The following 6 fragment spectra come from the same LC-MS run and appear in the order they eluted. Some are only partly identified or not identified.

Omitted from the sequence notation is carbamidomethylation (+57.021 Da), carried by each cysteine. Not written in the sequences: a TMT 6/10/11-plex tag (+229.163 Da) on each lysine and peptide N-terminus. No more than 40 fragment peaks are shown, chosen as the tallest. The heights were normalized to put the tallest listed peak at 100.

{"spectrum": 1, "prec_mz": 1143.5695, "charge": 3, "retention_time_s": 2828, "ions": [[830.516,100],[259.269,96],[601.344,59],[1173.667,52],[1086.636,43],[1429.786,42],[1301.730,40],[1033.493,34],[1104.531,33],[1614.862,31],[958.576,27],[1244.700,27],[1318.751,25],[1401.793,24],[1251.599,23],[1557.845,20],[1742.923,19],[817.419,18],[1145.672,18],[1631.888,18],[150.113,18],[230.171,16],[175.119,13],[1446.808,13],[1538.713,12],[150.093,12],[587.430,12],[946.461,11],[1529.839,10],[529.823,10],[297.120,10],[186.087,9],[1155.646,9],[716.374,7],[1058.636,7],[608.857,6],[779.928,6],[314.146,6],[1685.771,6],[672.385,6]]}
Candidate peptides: {"KQN[Deamidated]QQSAGQQGQFGTEFASETDAQQVR as its M+1 isotope": "90%"}
Monoisotopic mass: 3426.6806 Da
Explained intensity: 77%
Assignments: 830.516 -> b3 | 601.344 -> y5 | 1173.667 -> b6 | 1086.636 -> b5 | 1429.786 -> b9 | 1301.730 -> b8 | 1033.493 -> y9 | 1104.531 -> y10 | 1614.862 -> b11 | 958.576 -> b4 | 1244.700 -> b7 | 1401.793 -> a9 | 1251.599 -> y11 | 1557.845 -> b10 | 1742.923 -> b12 | 817.419 -> y7 | 1145.672 -> a6 | 230.171 -> cleaved tag | 175.119 -> y1 | 1538.713 -> y14 | 587.430 -> b1 | 946.461 -> y8 | 1529.839 -> a10 | 186.087 -> internal-GQ | 1155.646 -> b6-18 | 716.374 -> y6 | 1058.636 -> a5 | 314.146 -> internal-GQQ | 1685.771 -> y15

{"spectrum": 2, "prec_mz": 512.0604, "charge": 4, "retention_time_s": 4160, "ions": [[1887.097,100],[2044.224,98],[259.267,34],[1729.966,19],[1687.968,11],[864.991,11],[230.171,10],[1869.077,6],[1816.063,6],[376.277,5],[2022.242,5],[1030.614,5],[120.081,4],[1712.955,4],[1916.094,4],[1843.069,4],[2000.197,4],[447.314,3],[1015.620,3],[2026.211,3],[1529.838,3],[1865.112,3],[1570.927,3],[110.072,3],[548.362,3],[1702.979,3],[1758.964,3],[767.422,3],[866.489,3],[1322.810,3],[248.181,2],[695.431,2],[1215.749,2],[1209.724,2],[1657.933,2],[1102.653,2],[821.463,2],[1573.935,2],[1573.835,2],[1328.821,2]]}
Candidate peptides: unknown

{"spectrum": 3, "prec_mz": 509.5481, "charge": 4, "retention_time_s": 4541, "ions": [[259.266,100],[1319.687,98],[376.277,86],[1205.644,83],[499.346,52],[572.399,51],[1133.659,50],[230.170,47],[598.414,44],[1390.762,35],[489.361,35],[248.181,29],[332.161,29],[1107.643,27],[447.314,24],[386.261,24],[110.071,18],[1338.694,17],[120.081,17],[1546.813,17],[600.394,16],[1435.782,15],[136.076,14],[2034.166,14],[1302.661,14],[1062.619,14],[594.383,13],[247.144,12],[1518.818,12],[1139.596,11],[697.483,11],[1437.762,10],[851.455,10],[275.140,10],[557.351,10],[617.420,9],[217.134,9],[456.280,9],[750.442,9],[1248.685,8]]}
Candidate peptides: {"GVLVVAQGVDNVQIK with a potassium ion in place of a proton (+37.956 Da) (unlocalised)": "90%"}
Assignments: 1319.687 -> b11 | 376.277 -> y1 | 1205.644 -> b10 | 499.346 -> b3 | 230.170 -> cleaved tag | 598.414 -> b4 | 489.361 -> y2 | 386.261 -> b2 | 1338.694 -> y10 | 1546.813 -> b13 | 600.394 -> y3-17 | 1302.661 -> b11-17 | 1518.818 -> y12-18 | 1139.596 -> y8 | 697.483 -> b5 | 1437.762 -> y11 | 617.420 -> y3

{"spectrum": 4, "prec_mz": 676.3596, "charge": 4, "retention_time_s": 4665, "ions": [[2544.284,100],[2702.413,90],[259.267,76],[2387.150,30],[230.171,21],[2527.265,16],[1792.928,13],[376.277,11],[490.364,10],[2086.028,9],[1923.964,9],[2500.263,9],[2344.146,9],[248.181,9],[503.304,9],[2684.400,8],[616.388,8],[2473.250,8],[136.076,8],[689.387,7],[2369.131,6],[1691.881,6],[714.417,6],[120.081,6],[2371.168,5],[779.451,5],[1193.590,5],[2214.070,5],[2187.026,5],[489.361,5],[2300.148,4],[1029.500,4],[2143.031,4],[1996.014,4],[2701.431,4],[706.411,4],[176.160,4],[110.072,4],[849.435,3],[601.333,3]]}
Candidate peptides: {"TATIYMTFENSKEWGSK, carrying a sodium ion in place of a proton (+21.982 Da) at an undetermined site": "40%"}
Assignments: 2702.413 -> precursor | 230.171 -> cleaved tag | 1792.928 -> y11 | 376.277 -> y1 | 1923.964 -> y12 | 503.304 -> b3 | 616.388 -> b4 | 136.076 -> immonium Y | 689.387 -> y4-17 | 1691.881 -> y10 | 120.081 -> immonium F | 779.451 -> b5 | 706.411 -> y4

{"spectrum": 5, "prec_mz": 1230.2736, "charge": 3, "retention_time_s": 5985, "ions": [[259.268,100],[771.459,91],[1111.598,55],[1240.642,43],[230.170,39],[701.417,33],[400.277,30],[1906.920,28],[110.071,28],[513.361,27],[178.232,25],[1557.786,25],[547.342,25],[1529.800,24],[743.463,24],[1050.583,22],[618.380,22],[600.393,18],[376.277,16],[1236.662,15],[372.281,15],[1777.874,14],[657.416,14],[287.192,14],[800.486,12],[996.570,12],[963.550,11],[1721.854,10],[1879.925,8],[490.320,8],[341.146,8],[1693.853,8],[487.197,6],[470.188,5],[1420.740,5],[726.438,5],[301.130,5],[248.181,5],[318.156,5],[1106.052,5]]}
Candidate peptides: {"GILSGNLQ[Deamidated]DEPMHYGEVFGLWSYVM[Oxidation]AGNK as its M+1 isotope": "40%"}
Assignments: 771.459 -> b6 | 230.170 -> cleaved tag | 701.417 -> y5-64 | 400.277 -> b2 | 110.071 -> immonium H | 513.361 -> b3 | 547.342 -> y3 | 743.463 -> a6 | 1050.583 -> y8-64 | 618.380 -> y4 | 600.393 -> b4 | 376.277 -> y1 | 1236.662 -> y9-64 | 372.281 -> a2 | 657.416 -> b5 | 287.192 -> b1 | 800.486 -> y6-64 | 963.550 -> y7-64 | 490.320 -> y2 | 487.197 -> internal-HYGE | 301.130 -> internal-HY

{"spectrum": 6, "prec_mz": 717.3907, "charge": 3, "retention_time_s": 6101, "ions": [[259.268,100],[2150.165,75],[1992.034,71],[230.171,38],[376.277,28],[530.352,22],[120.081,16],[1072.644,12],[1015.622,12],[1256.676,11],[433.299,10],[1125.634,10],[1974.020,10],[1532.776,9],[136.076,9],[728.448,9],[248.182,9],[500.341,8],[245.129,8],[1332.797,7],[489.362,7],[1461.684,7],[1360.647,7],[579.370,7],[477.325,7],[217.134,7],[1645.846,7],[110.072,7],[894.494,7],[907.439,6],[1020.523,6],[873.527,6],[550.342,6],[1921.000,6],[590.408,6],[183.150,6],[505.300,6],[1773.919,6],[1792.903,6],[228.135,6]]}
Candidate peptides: {"FQLFEMPSETVLTK, carrying a sodium ion in place of a proton (+21.982 Da) at an undetermined site": "90%"}
Assignments: 2150.165 -> precursor | 230.171 -> cleaved tag | 376.277 -> y1 | 120.081 -> immonium F | 1256.676 -> y9 | 1125.634 -> y8 | 1532.776 -> y11 | 1461.684 -> b10 | 1360.647 -> b9 | 477.325 -> y2 | 894.494 -> b5 | 590.408 -> y3 | 505.300 -> b2 | 1773.919 -> y13

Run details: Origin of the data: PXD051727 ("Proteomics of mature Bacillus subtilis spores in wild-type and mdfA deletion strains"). The sample was obtained from Bacillus subtilis PY79. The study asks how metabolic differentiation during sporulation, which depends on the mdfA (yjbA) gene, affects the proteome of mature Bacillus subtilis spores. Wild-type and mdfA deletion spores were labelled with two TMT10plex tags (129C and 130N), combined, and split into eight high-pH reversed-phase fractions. The sample: strain: PY79; material: mature spores; extract: high pH reversed-phase peptide fraction; fraction: 6. Proteolysis: trypsin. Mass spectrometer used: Orbitrap Fusion.